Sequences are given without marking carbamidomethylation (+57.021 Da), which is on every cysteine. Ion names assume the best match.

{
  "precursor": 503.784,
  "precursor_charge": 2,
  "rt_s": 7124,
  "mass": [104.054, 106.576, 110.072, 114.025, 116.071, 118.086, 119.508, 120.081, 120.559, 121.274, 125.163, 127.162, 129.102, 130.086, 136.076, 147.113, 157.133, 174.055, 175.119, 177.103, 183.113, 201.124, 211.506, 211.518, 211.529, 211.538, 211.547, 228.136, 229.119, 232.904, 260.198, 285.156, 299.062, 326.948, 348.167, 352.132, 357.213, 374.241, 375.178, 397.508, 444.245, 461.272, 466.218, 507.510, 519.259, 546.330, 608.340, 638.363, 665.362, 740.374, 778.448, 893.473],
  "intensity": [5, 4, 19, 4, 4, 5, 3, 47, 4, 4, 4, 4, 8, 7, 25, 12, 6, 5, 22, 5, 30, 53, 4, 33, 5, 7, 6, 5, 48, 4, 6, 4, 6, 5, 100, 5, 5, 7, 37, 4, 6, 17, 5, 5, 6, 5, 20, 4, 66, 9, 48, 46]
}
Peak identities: 147.11 is y1 +K; 260.20 is y2 +L; 374.24 is y3 +N; 461.27 is y4 +S; 608.34 is y5 +F; 665.36 is y6 +G; 778.45 is y7 +L; 893.47 is y8 +N[Deamidated]; 229.12 is b2 +IN[Deamidated]; 129.10 is y1-H2O; 130.09 is y1-NH3; 357.21 is y3-NH3; 444.25 is y4-NH3; 201.12 is a2; 228.14 is internal NL; 120.08 is immonium F
Leading candidate: IN[Deamidated]LGFSNLK
Certainty: 99%
Not ruled out: n/a
Elemental formula: C46H75N11O14; Backbone bonds with an ion: 8 of 8; From protein: Scavenger receptor cysteine-rich domain-containing protein DMBT1 (DMBT1, Q9UGM3); Location: 1804-1812; Protein's organism: Homo sapiens; Residues the ladder does not order: none

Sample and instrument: The sample was prepared from Homo sapiens. Sample conditions: material: stimulated saliva; extract: LysC and trypsin digest; method: nano-LC C18 reversed phase, Q Exactive HF, top12 DDA HCD. The peptides come from proteins digested with trypsin. MS2 fragmentation method: HCD.